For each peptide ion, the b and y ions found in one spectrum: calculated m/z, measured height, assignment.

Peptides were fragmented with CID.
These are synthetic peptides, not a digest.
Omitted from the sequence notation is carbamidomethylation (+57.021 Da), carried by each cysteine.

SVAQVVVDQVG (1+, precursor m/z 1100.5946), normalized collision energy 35
[485.272, 2] = b5, [584.340, 6] = b6, [616.330, 2] = y6, [683.409, 7] = b7, [798.436, 8] = b8
[843.457, 2] = y8, [914.494, 3] = y9, [926.494, 26] = b9, [1025.563, 100] = b10

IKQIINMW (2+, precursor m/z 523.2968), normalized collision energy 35
[205.097, 58] = y1, [242.186, 10] = b2, [336.138, 37] = y2, [355.732, 3] = b6++, [370.245, 8] = b3
[421.252, 13] = b7++, [450.181, 65] = y3, [466.755, 18] = y7++, [483.329, 56] = b4, [563.265, 44] = y4
[596.413, 100] = b5, [676.349, 11] = y5, [710.456, 20] = b6, [804.407, 20] = y6, [841.496, 85] = b7
[932.502, 3] = y7

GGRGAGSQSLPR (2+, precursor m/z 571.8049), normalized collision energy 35
[175.119, 8] = y1, [271.151, 16] = b3, [272.172, 39] = y2, [328.173, 4] = b4, [372.704, 5] = y7++
[379.681, 3] = b9++, [385.256, 13] = y3, [399.210, 3] = b5, [456.231, 4] = b6, [472.288, 18] = y4
[484.749, 18] = b11++, [514.783, 12] = y10++, [543.263, 13] = b7, [600.346, 11] = y5, [671.322, 13] = b8
[687.378, 19] = y6, [744.400, 41] = y7, [758.354, 19] = b9, [815.437, 16] = y8, [871.438, 87] = b10
[872.458, 100] = y9, [968.491, 15] = b11

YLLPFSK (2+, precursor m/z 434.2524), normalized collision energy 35
[277.155, 54] = b2, [296.179, 1] = y5++, [390.239, 14] = b3, [478.266, 42] = y4, [591.350, 100] = y5
[704.434, 6] = y6

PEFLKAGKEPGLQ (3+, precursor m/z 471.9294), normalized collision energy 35
[147.076, 22] = y1, [227.103, 34] = b2, [260.160, 4] = y2, [308.179, 2] = b5++, [336.190, 1] = y6++
[343.697, 10] = b6++, [372.208, 2] = b7++, [374.171, 23] = b3, [400.219, 12] = y8++, [414.235, 44] = y4
[436.255, 6] = b8++, [464.267, 5] = y9++, [487.255, 20] = b4, [500.777, 17] = b9++, [520.809, 13] = y10++
[543.277, 2] = y5, [549.303, 4] = b10++, [577.814, 8] = b11++, [594.343, 81] = y11++, [615.350, 19] = b5
[634.356, 100] = b12++, [658.864, 71] = y12++, [671.372, 3] = y6, [686.387, 5] = b6, [728.394, 19] = y7
[743.409, 3] = b7, [799.431, 17] = y8, [871.504, 3] = b8, [927.526, 2] = y9, [1000.546, 1] = b9

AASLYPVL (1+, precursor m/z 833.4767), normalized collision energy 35
[328.223, 62] = y3, [343.198, 9] = b4, [491.286, 30] = y4, [506.261, 100] = b5, [603.314, 9] = b6
[604.370, 7] = y5, [691.403, 1] = y6, [702.382, 49] = b7

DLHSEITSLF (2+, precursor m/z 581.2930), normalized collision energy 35
[166.086, 7] = y1, [279.170, 10] = y2, [366.177, 8] = b3, [442.211, 10] = b8++, [453.209, 2] = b4
[467.250, 25] = y4, [498.753, 100] = b9++, [523.779, 2] = y9++, [695.336, 24] = b6, [796.384, 20] = b7
[883.416, 29] = b8, [996.500, 42] = b9

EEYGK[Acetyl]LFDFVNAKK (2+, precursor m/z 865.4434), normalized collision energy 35
[259.092, 2] = b2, [275.208, 2] = y2, [346.245, 5] = y3, [422.156, 1] = b3, [460.288, 22] = y4
[479.177, 5] = b4, [559.356, 11] = y5, [586.269, 2] = b9++, [626.358, 2] = y10++, [649.283, 15] = b5
[654.869, 16] = y11++, [706.425, 88] = y6, [728.343, 7] = b12++, [736.401, 100] = y12++, [762.367, 14] = b6
[792.391, 3] = b13++, [800.922, 17] = y13++, [821.452, 41] = y7, [909.435, 7] = b7, [968.520, 79] = y8
[1024.462, 31] = b8, [1081.604, 69] = y9, [1171.531, 4] = b9, [1251.710, 11] = y10, [1270.599, 9] = b10
[1308.731, 14] = y11, [1384.642, 3] = b11, [1455.679, 7] = b12, [1471.794, 4] = y12, [1583.774, 5] = b13

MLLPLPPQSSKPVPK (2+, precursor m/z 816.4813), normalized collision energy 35
[244.166, 4] = y2, [245.132, 4] = b2, [358.216, 6] = b3, [440.287, 5] = y4, [455.269, 10] = b4
[484.282, 2] = y9++, [532.809, 75] = y10++, [568.382, 10] = y5, [589.351, 2] = y11++, [637.877, 100] = y12++
[655.414, 2] = y6, [665.405, 4] = b6, [694.902, 39] = b13++, [742.446, 5] = y7, [743.429, 4] = b14++
[750.961, 3] = y14++, [762.458, 5] = b7, [967.557, 5] = y9, [977.549, 2] = b9, [1064.581, 76] = b10
[1177.694, 5] = y11, [1192.676, 4] = b11, [1274.747, 33] = y12, [1387.831, 2] = y13, [1388.797, 9] = b13

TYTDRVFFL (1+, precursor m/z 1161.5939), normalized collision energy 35
[366.166, 2] = b3, [481.193, 2] = b4, [637.294, 23] = b5, [681.408, 100] = y5, [736.362, 6] = b6
[796.435, 8] = y6, [883.431, 7] = b7, [897.483, 5] = y7, [1030.499, 34] = b8, [1060.546, 3] = y8

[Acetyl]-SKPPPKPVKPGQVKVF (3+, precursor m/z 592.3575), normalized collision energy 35
[258.145, 2] = b2, [265.155, 3] = y2, [355.198, 2] = b3, [387.729, 8] = y7++, [452.250, 4] = b4
[492.318, 3] = y4, [501.311, 8] = y9++, [549.303, 11] = b5, [578.348, 3] = b11++, [620.377, 1] = y5
[662.411, 2] = y12++, [677.398, 25] = y6, [691.911, 3] = b13++, [710.937, 14] = y13++, [755.959, 17] = b14++
[759.464, 100] = y14++, [774.451, 11] = y7, [805.493, 4] = b15++, [873.519, 2] = b8, [902.546, 1] = y8
[1001.614, 4] = y9, [1098.667, 2] = y10

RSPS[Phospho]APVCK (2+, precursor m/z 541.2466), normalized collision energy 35
[244.140, 23] = b2, [290.118, 7] = b5++, [307.143, 54] = y2, [338.644, 6] = b6++, [341.193, 1] = b3
[388.179, 2] = b7++, [406.212, 4] = y3, [419.680, 8] = y7++, [463.196, 14] = y8++, [468.194, 3] = b8++
[503.265, 100] = y4, [508.192, 15] = b4, [574.302, 32] = y5, [579.229, 27] = b5, [741.300, 2] = y6
[775.350, 58] = b7, [838.353, 7] = y7, [925.385, 2] = y8, [935.380, 26] = b8